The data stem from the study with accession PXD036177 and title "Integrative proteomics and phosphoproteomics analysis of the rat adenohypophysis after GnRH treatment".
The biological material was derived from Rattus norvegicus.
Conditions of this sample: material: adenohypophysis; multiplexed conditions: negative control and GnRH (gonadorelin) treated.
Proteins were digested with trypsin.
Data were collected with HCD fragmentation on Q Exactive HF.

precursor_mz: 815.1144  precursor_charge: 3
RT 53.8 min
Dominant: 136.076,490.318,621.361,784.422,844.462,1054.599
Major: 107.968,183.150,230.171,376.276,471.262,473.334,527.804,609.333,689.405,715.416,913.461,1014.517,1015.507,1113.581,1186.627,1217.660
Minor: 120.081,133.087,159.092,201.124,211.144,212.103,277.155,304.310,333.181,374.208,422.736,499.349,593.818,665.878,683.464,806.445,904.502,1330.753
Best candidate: [TMT6plex]-AVVSEEPIYIVTEYMNK[TMT6plex]
P(correct): 99%
Mods: a TMT 6/10/11-plex tag on the N-terminus and a TMT 6/10/11-plex tag on K17
Chemical formula: C106[13C]8H181N21[15N]2O33S
Matched intensity: 69%
Backbone bonds with an ion: 12 of 16
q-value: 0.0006
Peptide ends: one end was not made by the enzyme
Order not shown by the fragments: A1-V3, S4-E5, P7-I8
Identified fragments: Imm-Y 136.076 | internal PI-CO 183.150 | internal VT 201.124 | internal PI 211.144 | intact tag 230.171 | internal IY 277.155 | internal PIY 374.208 | y1 376.276 | y2 490.318 | b3 499.349 | y3 621.361 | b5 715.416 | y4 784.422 | b6 844.462 | y5 913.461 | y6 1014.517 | b8 1054.599 | y7 1113.581 | b9 1217.660 | b10 1330.753